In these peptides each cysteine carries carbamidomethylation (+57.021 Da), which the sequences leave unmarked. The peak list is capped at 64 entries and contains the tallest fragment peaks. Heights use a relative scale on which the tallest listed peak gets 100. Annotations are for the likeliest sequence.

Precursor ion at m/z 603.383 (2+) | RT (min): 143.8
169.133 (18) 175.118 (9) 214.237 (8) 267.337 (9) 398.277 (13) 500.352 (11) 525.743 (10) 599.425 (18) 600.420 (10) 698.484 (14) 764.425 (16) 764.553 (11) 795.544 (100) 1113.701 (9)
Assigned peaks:
- y_7, 795.544
- y_5, 599.425
- y_6, 698.484
- y_7^2, 398.277
- y_4, 500.352
- y_1, 175.118
Peptide: (-17.03)-QSVLPVVILVR, confident
Mods: cyclisation to pyroglutamate on the N-terminus; Elemental formula: C57H100N14O14; Intensity explained: 64%; Protein: Leucine-rich repeat and WD repeat-containing protein 1 (LRWD1, Q8BUI3); Position in protein: 538-548; Taxon: Mus musculus

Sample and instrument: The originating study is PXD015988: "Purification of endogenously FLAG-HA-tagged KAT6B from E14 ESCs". Organism(s): Mus musculus. Proteins were cut into peptides with trypsin. Fragmentation by HCD; spectra measured on Orbitrap Fusion Lumos.